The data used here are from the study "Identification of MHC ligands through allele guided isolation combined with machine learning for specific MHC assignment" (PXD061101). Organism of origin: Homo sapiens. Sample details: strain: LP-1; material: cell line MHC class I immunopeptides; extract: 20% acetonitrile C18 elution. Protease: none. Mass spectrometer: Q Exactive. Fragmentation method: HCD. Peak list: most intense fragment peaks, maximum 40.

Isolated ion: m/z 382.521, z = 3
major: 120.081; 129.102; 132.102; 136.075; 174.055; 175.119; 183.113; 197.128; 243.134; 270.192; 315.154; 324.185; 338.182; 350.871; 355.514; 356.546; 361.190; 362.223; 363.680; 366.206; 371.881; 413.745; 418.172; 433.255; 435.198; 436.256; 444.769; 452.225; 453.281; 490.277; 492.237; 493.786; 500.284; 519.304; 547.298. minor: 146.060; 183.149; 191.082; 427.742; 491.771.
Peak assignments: [(136.075, "Y immonium"), (175.119, "y1+"), (270.192, "b2+"), (338.182, "y2+"), (361.190, "precursor-CH4SO+++"), (433.255, "b3+"), (435.198, "y3-NH3+"), (452.225, "y3+"), (490.277, "b4+"), (519.304, "a5+"), (547.298, "b5+")]
Putative IDs:
#1 RLYGGM[Oxidation]NYR, 0.99
Formula: C49H76N16O14S; Calculated monoisotopic mass: 1144.5448 Da; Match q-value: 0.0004; Source protein: Kelch-like protein 20 (KLHL20, Q9Y2M5); Protein positions: 582-590; Protein's organism: Homo sapiens; Observed mass: 1144.541 Da; Residues whose order the peaks leave open: R1-L2